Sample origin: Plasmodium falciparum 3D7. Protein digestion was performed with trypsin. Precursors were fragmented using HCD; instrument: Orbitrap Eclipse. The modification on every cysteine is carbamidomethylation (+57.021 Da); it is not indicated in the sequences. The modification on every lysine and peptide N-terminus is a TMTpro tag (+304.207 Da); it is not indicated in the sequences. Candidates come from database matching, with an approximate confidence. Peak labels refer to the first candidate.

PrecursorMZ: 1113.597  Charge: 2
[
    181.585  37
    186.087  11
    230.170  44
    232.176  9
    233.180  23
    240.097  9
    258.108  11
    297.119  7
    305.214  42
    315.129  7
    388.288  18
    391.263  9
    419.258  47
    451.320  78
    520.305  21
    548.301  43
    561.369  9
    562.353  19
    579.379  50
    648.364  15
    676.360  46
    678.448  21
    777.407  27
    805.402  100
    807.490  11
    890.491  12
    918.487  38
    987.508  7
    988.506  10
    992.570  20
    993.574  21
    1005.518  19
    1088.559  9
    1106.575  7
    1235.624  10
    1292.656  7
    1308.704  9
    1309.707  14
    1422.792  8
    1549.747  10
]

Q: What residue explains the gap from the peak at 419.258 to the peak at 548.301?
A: The gap comes to 129.043. The residue that fits is glutamate (E), residue mass 129.043.

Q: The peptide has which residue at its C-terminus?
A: It is lysine (K).

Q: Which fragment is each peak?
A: 186.087 -> internal-QG, 240.097 -> internal-EQ-H2O, 258.108 -> internal-EQ, 297.119 -> internal-GQE-H2O, 305.214 -> intact tag, 315.129 -> internal-GQE, 391.263 -> a1, 419.258 -> b1, 451.320 -> y1, 520.305 -> a2, 548.301 -> b2, 561.369 -> y2-H2O, 562.353 -> y2-NH3, 579.379 -> y2, 648.364 -> a3, 676.360 -> b3, 678.448 -> y3, 777.407 -> a4, 805.402 -> b4, 807.490 -> y4, 890.491 -> a5, 918.487 -> b5, 987.508 -> b6-H2O, 992.570 -> y6, 993.574 -> y6 iso1, 1005.518 -> b6, 1088.559 -> b7-H2O, 1106.575 -> b7, 1308.704 -> y9, 1309.707 -> y9 iso1

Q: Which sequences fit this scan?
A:
#1 NEQEISTQGQEVQK: almost certain